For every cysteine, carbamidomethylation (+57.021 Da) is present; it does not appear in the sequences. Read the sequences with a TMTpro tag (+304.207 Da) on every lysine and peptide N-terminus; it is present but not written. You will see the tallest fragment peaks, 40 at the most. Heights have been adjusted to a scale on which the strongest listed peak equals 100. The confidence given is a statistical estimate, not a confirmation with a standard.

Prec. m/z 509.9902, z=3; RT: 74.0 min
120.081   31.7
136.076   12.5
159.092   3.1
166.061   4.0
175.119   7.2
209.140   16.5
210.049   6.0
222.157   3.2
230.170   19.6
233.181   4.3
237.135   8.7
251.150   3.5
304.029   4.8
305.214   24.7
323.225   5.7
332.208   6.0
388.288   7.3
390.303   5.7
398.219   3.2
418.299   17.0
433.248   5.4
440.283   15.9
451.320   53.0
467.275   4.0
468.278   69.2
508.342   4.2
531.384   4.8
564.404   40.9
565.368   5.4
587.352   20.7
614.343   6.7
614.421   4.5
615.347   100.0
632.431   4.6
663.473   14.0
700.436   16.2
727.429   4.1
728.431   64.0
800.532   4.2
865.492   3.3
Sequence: YFIHVLK, 99%
Modifications: only the fixed ones | Chemical formula: C63[13C]14H120N12[15N]4O15 | Intensity explained: 79% | Protein: Glycine N-methyltransferase (Gnmt, P13255) | Termini: one end was not made by the enzyme
Labelled peaks:
* 451.320 = y1
* 564.404 = y2
* 663.473 = y3
* 800.532 = y4
* 468.278 = b1
* 615.347 = b2
* 728.431 = b3
* 865.492 = b4
* 433.248 = b4++
* 440.283 = a1
* 587.352 = a2
* 700.436 = a3
* 209.140 = int HV-CO
* 237.135 = int HV
* 251.150 = int IH
* 398.219 = int FIH
* 120.081 = imm. F
* 136.076 = imm. Y
* 305.214 = whole tag

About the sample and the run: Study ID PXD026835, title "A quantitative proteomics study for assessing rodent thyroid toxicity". Taxon: Rattus norvegicus. Tissue lysed in RIPA buffer with inhibitors; SP3 digestion with trypsin; TMTpro 16-plex labelling; two fractions; nano-LC (UltiMate 3000, NanoMate ESI) on Q Exactive HF, top-15 data-dependent acquisition. The sample: strain: Wistar (RjHan:WI), male; material: liver; fraction: 1. The peptides result from digestion with trypsin. Acquisition details: instrument Q Exactive HF, fragmentation HCD.